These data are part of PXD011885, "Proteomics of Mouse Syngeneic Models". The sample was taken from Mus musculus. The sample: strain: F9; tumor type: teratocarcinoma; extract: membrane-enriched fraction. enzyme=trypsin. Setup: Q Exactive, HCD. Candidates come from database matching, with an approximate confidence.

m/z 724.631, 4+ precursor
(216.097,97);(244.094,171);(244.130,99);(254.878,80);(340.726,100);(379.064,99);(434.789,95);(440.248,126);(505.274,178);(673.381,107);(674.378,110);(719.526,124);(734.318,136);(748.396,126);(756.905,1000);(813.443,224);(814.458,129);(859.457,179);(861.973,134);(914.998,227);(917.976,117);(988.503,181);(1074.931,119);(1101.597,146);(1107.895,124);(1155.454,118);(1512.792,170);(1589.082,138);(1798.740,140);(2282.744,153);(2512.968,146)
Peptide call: KDPVPYIC[+57.0215]AEPLPSNILEWHYVVR - 0.90
Chemical formula: C135H203N33O36S
Backbone bonds with an ion: 9 of 23
Neutral mass: 2894.495 Da
Fragment assignments: [(756.91, "y12^2"), (813.44, "b7"), (988.50, "y7"), (859.46, "y6"), (1512.79, "y12"), (1101.60, "y8"), (734.32, "int PYIC[+57.0215]AE"), (861.97, "y14^2"), (440.25, "b4"), (748.40, "y12-17^2"), (917.98, "y15-17^2"), (673.38, "y5"), (244.13, "b2")]